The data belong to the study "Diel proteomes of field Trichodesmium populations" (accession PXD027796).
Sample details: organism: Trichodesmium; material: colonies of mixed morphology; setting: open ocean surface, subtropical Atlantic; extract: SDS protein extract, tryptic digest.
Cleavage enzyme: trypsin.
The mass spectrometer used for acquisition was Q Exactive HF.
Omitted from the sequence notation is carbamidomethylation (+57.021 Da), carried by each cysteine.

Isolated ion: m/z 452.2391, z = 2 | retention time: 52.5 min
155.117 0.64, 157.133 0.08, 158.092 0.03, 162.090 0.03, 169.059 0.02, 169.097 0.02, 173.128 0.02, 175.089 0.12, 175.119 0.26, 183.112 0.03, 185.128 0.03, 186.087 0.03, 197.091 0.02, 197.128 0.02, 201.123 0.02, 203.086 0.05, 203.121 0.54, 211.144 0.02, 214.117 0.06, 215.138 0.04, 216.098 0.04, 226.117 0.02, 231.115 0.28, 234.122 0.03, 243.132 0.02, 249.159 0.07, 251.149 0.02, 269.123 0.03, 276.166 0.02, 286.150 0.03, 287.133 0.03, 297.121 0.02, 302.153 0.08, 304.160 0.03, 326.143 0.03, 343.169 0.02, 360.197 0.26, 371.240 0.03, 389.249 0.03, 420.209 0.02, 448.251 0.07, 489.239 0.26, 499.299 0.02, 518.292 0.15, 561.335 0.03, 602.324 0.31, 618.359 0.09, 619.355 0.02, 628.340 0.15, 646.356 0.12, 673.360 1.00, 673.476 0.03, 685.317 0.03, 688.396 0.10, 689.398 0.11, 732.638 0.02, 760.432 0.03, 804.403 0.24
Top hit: VMALEGQR
Confidence: firm
Not ruled out: n/a
Chemical formula: C37H66N12O12S; Calculated mass: 902.4644 Da; Mass error: -0.8 ppm; Cleavages seen: 6 of 7; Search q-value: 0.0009
Identified fragments: 157.133 (internal AL-CO), 158.092 (y1-NH3), 175.089 (internal MA-CO), 175.119 (y1), 185.128 (internal AL), 186.087 (internal GQ), 203.086 (internal MA), 203.121 (a2), 215.138 (internal LE-CO), 231.115 (b2), 243.132 (internal LE), 286.150 (y2-NH3), 302.153 (b3), 343.169 (y3-NH3), 360.197 (y3), 489.239 (y4), 602.324 (y5), 673.360 (y6), 804.403 (y7)